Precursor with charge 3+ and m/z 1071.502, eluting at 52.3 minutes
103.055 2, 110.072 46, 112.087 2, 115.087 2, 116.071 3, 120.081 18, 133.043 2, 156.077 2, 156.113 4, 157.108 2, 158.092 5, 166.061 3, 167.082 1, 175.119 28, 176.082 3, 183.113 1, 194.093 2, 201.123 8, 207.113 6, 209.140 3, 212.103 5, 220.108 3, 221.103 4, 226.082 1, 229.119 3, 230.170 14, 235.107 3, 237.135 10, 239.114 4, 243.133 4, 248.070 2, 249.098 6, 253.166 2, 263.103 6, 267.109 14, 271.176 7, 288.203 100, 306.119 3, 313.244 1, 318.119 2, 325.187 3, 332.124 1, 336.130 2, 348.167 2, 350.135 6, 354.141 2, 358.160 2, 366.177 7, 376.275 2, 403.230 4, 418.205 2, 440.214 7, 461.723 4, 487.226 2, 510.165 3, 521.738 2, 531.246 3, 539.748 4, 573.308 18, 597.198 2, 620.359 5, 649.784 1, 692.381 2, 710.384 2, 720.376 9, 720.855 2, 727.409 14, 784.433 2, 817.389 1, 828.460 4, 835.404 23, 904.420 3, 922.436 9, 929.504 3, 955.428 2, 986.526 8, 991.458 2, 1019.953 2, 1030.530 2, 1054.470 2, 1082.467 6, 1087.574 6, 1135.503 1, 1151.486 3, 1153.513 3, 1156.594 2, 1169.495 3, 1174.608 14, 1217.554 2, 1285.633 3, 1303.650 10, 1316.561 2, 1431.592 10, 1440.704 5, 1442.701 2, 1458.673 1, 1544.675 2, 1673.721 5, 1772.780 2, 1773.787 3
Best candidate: [TMT6plex]-DK[Succinyl]FDSC[Carbamidomethyl]SFDLEVHESTGTTPNIDIR (good, 90%)
Explained intensity: 88%; Cleavages seen: 21 of 24; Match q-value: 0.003; From protein: Myosin-binding protein C, slow-type (Mybpc1, A0A571BEN1); Protein's organism: Mus musculus; Precursor neutral mass: 3211.484 Da; Order not fixed by the main ion series: D1-K2, P20-I22
Peak labels: 110.07 -> imm(H), 112.09 -> imm(R-NH3), 120.08 -> imm(F), 133.04 -> imm(C(cam)), 157.11 -> y1-H2O+, 158.09 -> y1-NH3+, 175.12 -> y1+, 201.12 -> DL-CO internal, 207.11 -> SF-CO internal, 209.14 -> VH-CO internal, 212.10 -> PN internal, 229.12 -> DL internal, 230.17 -> tag ion, 235.11 -> SF internal, 237.14 -> VH internal, 239.11 -> HE-CO internal, 243.13 -> LE internal, 248.07 -> SC[Carbamidomethyl] internal, 249.10 -> HE-H2O internal, 263.10 -> FD internal, 267.11 -> HE internal, 271.18 -> y2-NH3+, 288.20 -> y2+, 325.19 -> PNI internal, 332.12 -> FDS-H2O internal, 336.13 -> HES-H2O internal, 348.17 -> EVH-H2O internal, 350.14 -> FDS internal, 354.14 -> HES internal, 358.16 -> DLE internal, 366.18 -> EVH internal, 403.23 -> y3+, 418.21 -> b4++, 440.21 -> PNID internal, 461.72 -> b5++, 510.17 -> FDSC[Carbamidomethyl] internal, 573.31 -> b2+, 649.78 -> b8-H2O++, 692.38 -> a3+, 710.38 -> y6-NH3+, 720.38 -> b3+, 720.86 -> y13++, 727.41 -> y6+, 817.39 -> b4-H2O+, 828.46 -> y7+, 835.40 -> b4+, 904.42 -> b5-H2O+, 922.44 -> b5+, 929.50 -> y8+, 955.43 -> b13++, 986.53 -> y9+, 1019.95 -> b14++, 1054.47 -> a6+, 1082.47 -> b6+, 1087.57 -> y10+, 1151.49 -> b7-H2O+, 1156.59 -> y11-H2O+, 1169.50 -> b7+, 1174.61 -> y11+, 1285.63 -> y12-H2O+, 1303.65 -> y12+, 1316.56 -> b8+, 1431.59 -> b9+, 1440.70 -> y13+, 1544.68 -> b10+, 1673.72 -> b11+, 1772.78 -> b12+, 1773.79 -> b12+ iso1

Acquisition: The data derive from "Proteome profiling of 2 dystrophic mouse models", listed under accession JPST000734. Organism(s): Mus musculus. The sample: strain: C57BL/6 background; material: tibialis anterior muscle; health: mixed: healthy and Duchenne muscular dystrophy models; multiplexed genotypes: wild type, mdx, mdx52 (3 mice each); fraction: IEF fraction 08. The sample was digested using trypsin. Mass spectrometer: Q Exactive. Fragmentation method: HCD.